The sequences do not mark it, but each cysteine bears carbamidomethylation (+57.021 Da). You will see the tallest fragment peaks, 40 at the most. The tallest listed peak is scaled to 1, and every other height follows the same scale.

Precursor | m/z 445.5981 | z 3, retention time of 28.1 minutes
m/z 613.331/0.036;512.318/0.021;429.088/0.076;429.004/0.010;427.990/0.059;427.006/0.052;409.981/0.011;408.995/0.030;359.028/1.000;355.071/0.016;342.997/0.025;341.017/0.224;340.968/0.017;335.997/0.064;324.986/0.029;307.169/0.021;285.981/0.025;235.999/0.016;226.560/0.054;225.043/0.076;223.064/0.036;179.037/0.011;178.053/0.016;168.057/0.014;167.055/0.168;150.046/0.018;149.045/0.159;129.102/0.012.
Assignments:
613.331,b5
307.169,b5++
Top candidate: LRSQQISKIYV
Match confidence: 60%
Observed mass: 1333.772 Da

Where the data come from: Digestion was done with trypsin. Instrument of acquisition: Orbitrap Exploris 480.